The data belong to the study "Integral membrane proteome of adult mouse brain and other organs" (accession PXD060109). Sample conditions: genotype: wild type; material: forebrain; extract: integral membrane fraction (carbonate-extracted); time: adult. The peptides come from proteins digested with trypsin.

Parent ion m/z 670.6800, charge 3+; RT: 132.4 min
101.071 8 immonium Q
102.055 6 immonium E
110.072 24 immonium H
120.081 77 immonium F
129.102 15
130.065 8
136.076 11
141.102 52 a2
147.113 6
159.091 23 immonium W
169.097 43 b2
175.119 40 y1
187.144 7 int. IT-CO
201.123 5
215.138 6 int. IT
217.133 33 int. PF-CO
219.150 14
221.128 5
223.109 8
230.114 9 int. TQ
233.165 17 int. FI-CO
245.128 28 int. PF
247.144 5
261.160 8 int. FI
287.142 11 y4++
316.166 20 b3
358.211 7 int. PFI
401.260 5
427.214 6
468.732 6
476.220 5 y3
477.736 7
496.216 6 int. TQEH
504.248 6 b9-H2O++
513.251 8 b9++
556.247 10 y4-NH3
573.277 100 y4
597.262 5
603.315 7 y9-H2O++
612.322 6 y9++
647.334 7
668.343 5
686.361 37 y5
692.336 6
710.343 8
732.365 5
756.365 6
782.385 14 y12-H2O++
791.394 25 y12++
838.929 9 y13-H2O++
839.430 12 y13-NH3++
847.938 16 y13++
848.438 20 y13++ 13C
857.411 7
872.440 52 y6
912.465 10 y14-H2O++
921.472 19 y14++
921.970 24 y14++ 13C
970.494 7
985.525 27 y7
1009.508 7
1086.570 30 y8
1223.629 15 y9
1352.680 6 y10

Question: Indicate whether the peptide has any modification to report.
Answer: None.

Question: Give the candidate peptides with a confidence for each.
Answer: APFITQEHTLWLPWDR
Match probability: 0.99